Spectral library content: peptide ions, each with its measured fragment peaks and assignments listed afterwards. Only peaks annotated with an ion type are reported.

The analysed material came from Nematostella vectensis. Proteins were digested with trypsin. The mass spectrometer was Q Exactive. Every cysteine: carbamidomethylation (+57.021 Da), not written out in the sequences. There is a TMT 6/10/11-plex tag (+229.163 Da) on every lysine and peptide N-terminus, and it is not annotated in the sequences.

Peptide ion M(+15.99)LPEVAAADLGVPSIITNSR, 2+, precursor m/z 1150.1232
```
[175.118 32] (y1)
[230.169 100] (cleaved tag)
[262.150 8] (y2)
[298.175 14] (internal PSI)
[326.170 10] (internal PEV)
[359.166 7] (y3-NH3)
[376.193 9] (y3)
[377.204 87] (b1)
[426.290 96] (b2-CH4SO)
[462.293 21] (a2)
[477.240 12] (y4)
[490.288 43] (b2)
[590.324 8] (y5)
[652.384 45] (b4-CH4SO)
[716.382 15] (b4)
[751.452 29] (b5-CH4SO)
[815.450 9] (b5)
[822.489 24] (b6-CH4SO)
[870.470 12] (y8-NH3)
[886.487 9] (b6)
[887.491 62] (y8)
[893.527 16] (b7-CH4SO)
[1043.581 18] (y10)
[1079.590 24] (b9-CH4SO)
[1118.129 31] (precursor-CH4SO 2+)
[1143.589 9] (b9)
[1156.664 67] (y11)
[1249.693 14] (b11-CH4SO)
[1271.690 12] (y12)
[1342.728 14] (y13)
[1348.763 14] (b12-CH4SO)
[1413.764 23] (y14)
[1484.802 21] (y15)
[1583.869 8] (y16)
[1809.967 35] (y18)
[1924.048 12] (b17)
```
Confidence: 90%

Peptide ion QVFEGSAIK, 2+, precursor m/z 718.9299
```
[120.081 4] (F immonium)
[230.169 100] (cleaved tag)
[330.232 25] (a1)
[358.227 73] (b1)
[376.274 62] (y1)
[429.301 15] (a2)
[457.296 41] (b2)
[489.358 18] (y2)
[560.396 13] (y3)
[576.368 5] (a3)
[604.363 16] (b3)
[647.426 8] (y4)
[704.448 33] (y5)
[705.407 7] (a4)
[733.406 21] (b4)
[790.426 8] (b5)
[815.479 7] (y6-H2O)
[833.492 18] (y6)
[849.466 3] (a6)
[859.445 2] (b6-H2O)
[877.458 16] (b6)
[920.504 5] (a7)
[930.484 4] (b7-H2O)
[948.494 19] (b7)
[980.559 35] (y7)
[1033.582 3] (a8)
[1061.580 18] (b8)
[1079.626 26] (y8)
```
Confidence: 99%

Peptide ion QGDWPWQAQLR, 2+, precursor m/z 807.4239
```
[101.071 9] (Q immonium)
[112.087 4] (R-NH3 immonium)
[158.092 8] (y1-NH3)
[175.118 32] (y1)
[200.102 6] (internal QA)
[230.169 48] (cleaved tag)
[256.143 4] (internal WP-CO)
[271.175 7] (y2-NH3)
[284.138 8] (internal WP)
[288.202 4] (y2)
[330.232 16] (a1)
[358.227 28] (b1)
[399.234 3] (y3-NH3)
[412.196 13] (internal PWQ)
[415.249 7] (b2)
[483.233 5] (internal PWQA)
[487.297 7] (y4)
[513.249 3] (b3-NH3)
[530.275 100] (b3)
[611.291 3] (internal PWQAQ)
[615.355 4] (y5)
[688.358 8] (a4)
[716.354 36] (b4)
[724.373 3] (internal PWQAQL)
[798.414 3] (precursor-H2O 2+)
[798.906 10] (precursor-NH3 2+)
[801.433 4] (y6)
[813.409 3] (b5)
[881.459 4] (y7-NH3)
[898.485 31] (y7)
[971.490 5] (a6)
[999.484 11] (b6)
[1084.564 91] (y8)
[1127.542 8] (b7)
[1198.581 7] (b8)
[1256.613 17] (y10)
[1326.637 4] (b9)
```
Confidence: 99%